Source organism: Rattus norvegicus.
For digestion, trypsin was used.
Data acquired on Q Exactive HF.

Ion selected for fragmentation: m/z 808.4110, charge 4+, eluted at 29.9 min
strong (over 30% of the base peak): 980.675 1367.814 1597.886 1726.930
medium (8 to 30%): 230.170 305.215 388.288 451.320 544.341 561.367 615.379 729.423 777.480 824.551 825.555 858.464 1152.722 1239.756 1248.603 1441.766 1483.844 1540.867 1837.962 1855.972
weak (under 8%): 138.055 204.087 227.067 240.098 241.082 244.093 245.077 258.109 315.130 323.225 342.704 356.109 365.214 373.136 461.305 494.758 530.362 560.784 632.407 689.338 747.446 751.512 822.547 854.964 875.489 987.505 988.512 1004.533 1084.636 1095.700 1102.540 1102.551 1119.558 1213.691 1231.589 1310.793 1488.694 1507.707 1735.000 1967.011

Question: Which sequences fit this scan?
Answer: {"QK[TMTpro]ANEEDEQEEGGDGASGDPK[TMTpro]K[TMTpro]": 0.99}

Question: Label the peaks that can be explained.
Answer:
- 451.32: y1
- 980.68: y3
- 1095.70: y4
- 1152.72: y5
- 1239.76: y6
- 1310.79: y7
- 1367.81: y8
- 561.37: b2
- 632.41: b3
- 875.49: b5
- 1004.53: b6
- 1119.56: b7
- 1248.60: b8
- 544.34: b2-NH3
- 615.38: b3-NH3
- 729.42: b4-NH3
- 365.21: b4-NH3^2
- 858.46: b5-NH3
- 987.51: b6-NH3
- 1102.54: b7-NH3
- 227.07: ED-H2O internal
- 240.10: EQ-H2O internal
- 244.09: NE internal
- 245.08: ED internal
- 258.11: EQ internal
- 315.13: ANE internal
- 373.14: NEE internal
- 530.36: PK[TMTpro] internal
- 305.22: whole tag

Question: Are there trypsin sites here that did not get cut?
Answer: 2 missed, following K2 and K21.

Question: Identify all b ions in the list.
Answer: b2, b3, b5, b6, b7 and b8.